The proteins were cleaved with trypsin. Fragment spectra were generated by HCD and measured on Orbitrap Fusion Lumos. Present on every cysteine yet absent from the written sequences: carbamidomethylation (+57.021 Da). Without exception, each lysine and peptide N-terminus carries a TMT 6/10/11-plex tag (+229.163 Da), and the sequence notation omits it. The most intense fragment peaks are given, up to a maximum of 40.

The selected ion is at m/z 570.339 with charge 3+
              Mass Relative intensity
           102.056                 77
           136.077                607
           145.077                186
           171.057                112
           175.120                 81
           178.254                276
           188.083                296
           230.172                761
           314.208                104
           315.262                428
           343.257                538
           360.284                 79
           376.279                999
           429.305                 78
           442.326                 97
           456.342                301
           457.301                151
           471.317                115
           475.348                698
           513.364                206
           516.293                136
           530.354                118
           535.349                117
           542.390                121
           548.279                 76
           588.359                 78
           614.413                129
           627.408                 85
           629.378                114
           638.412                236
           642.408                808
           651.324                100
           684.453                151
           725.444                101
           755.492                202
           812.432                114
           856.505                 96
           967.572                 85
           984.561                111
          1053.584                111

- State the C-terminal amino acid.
  K, that is, lysine.

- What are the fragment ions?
  376.28 [y1], 475.35 [y2], 638.41 [y3], 725.44 [y4], 343.26 [b1], 456.34 [b2], 513.36 [b3], 642.41 [b4], 755.49 [b5], 984.56 [b7], 1053.58 [b8-H2O], 315.26 [a1], 614.41 [a4], 102.06 [Imm-E], 136.08 [Imm-Y], 230.17 [whole tag]

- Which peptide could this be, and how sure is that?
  {"IIGEINDSYVK": "confident"}